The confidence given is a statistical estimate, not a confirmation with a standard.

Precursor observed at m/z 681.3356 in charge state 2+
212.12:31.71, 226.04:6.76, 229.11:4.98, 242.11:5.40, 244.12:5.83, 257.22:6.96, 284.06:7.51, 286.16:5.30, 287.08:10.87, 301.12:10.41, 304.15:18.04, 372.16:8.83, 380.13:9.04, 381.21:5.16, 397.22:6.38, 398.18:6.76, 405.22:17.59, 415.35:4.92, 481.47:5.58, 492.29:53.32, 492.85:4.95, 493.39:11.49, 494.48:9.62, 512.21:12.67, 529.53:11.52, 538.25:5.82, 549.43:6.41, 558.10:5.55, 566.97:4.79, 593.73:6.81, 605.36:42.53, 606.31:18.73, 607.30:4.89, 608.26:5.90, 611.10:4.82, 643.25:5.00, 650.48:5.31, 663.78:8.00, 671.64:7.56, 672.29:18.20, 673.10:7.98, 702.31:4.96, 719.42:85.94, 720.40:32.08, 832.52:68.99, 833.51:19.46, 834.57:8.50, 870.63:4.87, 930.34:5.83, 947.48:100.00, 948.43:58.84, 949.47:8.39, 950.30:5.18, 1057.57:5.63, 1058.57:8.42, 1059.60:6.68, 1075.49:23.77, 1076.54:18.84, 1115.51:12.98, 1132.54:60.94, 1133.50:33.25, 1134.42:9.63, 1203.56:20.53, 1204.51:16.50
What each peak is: 304.15 y2 +ER, 405.22 y3 +T, 492.29 y4 +S, 605.36 y5 +L, 719.42 y6 +N, 832.52 y7 +L, 947.48 y8 +D, 1075.49 y9 +Q, 538.25 y9(2+), 1132.54 y10 +G, 566.97 y10(2+), 1203.56 y11 +A, 287.08 b4, 643.25 b7 +QDL, 1058.57 b11, 286.16 y2-18, 702.31 y6-17, 1057.57 y9-18, 1115.51 y10-17, 212.12 b3-18, 397.22 b5-18, 398.18 b5-17, 512.21 b6-18, 672.29 p-18(2+), 606.31 y5 M+1, 720.40 y6 M+1, 833.51 y7 M+1, 948.43 y8 M+1, 1059.60 b11 M+1, 1076.54 y9 M+1, 1133.50 y10 M+1, 1204.51 y11 M+1
Call: GTAGQDLNLSTER
Estimated probability: 99%
Molecular formula: C54H92N18O23; Monoisotopic mass: 1360.6583 Da; Matched intensity: 79%; Cleavages seen: 10 of 12; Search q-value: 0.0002

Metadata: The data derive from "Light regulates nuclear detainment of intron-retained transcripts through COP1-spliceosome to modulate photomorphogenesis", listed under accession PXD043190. This sample is of Arabidopsis thaliana origin. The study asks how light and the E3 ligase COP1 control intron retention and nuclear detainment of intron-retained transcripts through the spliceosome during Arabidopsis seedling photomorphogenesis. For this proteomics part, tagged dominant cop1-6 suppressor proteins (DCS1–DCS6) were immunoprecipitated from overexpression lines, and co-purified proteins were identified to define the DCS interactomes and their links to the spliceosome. Experimental condition: genotype: DCS6 overexpression (YFP tag); treatment: immunoprecipitation bait DCS6 (YFP tag). Protease: trypsin. The measurements used Orbitrap Fusion as the mass spectrometer and HCD for fragmentation. Fragment m/z values are accurate only to about 0.5.